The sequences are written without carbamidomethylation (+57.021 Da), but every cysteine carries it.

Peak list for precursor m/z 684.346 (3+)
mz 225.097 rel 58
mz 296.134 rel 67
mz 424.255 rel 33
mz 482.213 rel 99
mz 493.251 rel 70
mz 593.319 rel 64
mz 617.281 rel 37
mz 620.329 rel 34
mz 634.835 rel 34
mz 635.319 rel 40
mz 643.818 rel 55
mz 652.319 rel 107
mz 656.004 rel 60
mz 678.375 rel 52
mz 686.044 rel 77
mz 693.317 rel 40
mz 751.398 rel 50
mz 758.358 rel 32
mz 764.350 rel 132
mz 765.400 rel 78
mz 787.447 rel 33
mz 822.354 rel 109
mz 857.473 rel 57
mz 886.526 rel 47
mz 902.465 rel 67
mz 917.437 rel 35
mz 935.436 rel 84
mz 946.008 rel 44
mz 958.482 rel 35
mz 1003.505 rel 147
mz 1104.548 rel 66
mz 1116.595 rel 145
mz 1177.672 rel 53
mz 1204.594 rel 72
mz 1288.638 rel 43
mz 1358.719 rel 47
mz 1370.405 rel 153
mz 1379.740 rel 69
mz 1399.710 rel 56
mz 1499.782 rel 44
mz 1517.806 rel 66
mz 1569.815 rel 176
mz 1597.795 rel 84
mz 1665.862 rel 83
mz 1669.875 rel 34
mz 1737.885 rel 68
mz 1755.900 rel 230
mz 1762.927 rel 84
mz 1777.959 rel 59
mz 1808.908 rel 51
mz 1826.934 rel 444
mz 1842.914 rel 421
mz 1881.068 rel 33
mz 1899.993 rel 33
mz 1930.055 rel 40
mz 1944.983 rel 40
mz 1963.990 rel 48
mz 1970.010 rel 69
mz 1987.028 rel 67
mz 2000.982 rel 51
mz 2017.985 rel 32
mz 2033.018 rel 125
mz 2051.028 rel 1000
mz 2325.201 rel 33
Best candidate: SHAWGILHTLLEM(ox)FSHR (confidence 99%)
Mods: oxidation on M13
Formula: C93H139N27O24S
Bonds covered: 11 of 16
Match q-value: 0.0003
From protein: Mediator of RNA polymerase II transcription subunit 23 (Med23, Q80YQ2)
Residues: 595-611
Protein's organism: Mus musculus
Observed mass: 2050.016 Da
Assignments: b2 (225.097); b3 (296.134); b4 (482.213); b9-H2O^2+ (493.251); y10^2+ (643.818); b6 (652.319); y5 (693.317); y6-CH4SO (758.358); b7 (765.400); y6 (822.354); b8 (902.465); y7-H2O (917.437); y7 (935.436); b9 (1003.505); b10 (1116.595); b12 (1358.719); y11 (1399.710); y13 (1569.815); y14-H2O (1737.885); y14 (1755.900); y15-CH4SO (1762.927); y15-H2O (1808.908); y15 (1826.934); y16-CH4SO (1899.993); y16 (1963.990); p (2051.028)

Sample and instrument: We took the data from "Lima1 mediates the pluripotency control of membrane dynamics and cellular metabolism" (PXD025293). The sample comes from Mus musculus. Sample conditions: treatment: proximity-dependent biotinylation of Lima1 interactors; extract: anti-biotin antibody enrichment of biotinylated peptides. The protease used was trypsin. Instrument: timsTOF Pro. Multiply charged fragments may be listed at their singly charged m/z, since the data were charge-deconvoluted.